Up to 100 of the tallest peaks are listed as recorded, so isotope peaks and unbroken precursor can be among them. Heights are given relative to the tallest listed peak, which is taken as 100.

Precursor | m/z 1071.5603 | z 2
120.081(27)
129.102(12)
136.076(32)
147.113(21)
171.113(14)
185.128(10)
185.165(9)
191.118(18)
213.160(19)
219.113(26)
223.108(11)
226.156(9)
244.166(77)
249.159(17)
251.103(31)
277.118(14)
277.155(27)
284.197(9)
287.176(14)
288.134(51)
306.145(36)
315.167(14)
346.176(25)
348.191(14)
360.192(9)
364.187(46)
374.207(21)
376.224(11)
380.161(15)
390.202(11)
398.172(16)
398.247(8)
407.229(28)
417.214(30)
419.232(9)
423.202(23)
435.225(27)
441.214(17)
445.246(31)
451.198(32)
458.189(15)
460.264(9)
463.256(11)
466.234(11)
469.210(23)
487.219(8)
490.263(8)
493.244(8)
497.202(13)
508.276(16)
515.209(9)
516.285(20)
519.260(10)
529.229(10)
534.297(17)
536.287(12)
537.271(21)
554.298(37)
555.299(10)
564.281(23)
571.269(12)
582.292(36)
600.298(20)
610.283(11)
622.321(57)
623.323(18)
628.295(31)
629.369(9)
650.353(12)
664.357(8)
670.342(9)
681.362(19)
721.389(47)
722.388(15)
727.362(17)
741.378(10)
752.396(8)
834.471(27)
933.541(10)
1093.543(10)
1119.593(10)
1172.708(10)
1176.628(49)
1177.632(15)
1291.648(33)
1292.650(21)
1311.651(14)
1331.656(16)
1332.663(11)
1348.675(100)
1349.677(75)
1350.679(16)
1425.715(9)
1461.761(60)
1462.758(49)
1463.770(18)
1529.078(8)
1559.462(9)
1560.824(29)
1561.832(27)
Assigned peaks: 1348.675 (y(13)), 244.166 (y(2)), 1349.677 (y(13) M+1), 1461.761 (y(14)), 622.321 (y(5)), 288.134 (b(3)-H2O), 1176.628 (y(11)), 1462.758 (y(14) M+1), 721.389 (y(6)), 364.187 (int. SYL), 554.298 (a(5)), 582.292 (b(5)), 306.145 (b(3)), 1291.648 (y(12)), 136.076 (immonium Y), 451.198 (b(4)-H2O), 251.103 (int. SY), 1560.824 (y(15)), 407.229 (y(3)), 120.081 (immonium F), 277.155 (int. YL), 1561.832 (y(15) M+1), 834.471 (y(7)), 219.113 (b(2)), 346.176 (int. SYL-H2O), 469.210 (b(4)), 564.281 (b(5)-H2O), 1292.650 (y(12) M+1), 147.113 (y(1)), 681.362 (b(6)), 213.160 (int. LV), 623.323 (y(5) M+1), 191.118 (a(2)), 1463.770 (y(14) M+2), 249.159 (int. YL-CO), 441.214 (a(4)), 1350.679 (y(13) M+2), 508.276 (y(4)), 398.172 (int. FSY), 1331.656 (y(13)-NH3), 380.161 (int. FSY-H2O), 1177.632 (y(11) M+1), 722.388 (y(6) M+1), 315.167 (int. VNT), 171.113 (int. LG), 129.102 (y(1)-H2O), 376.224 (int. YLV), 1332.663 (y(13)-NH3 M+1), 223.108 (int. SY-CO), 390.202 (y(3)-NH3), 463.256 (int. SYLV), 933.541 (y(8)), 555.299 (a(5) M+1), 185.165 (int. LV-CO), 226.156 (y(2)-H2O), 490.263 (y(4)-H2O)
What it could be:
* AFSYLVLGN[Deamidated]GGEVIVNTYPK | 0.99
Mods: deamidation on N9 | Calculated mass: 2141.1045 Da | Matched intensity: 72% | Cleavages seen: 16 of 19 | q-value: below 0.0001 | Order not fixed by the main ion series: A1-F2, G10-E12

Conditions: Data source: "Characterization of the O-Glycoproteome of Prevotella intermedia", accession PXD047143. Sample: Prevotella intermedia ATCC 25611 = DSM 20706. Sample conditions: strain: ATCC 25611. Enzymatic digestion was performed using trypsin. Mass spectrometer: Orbitrap Fusion Lumos.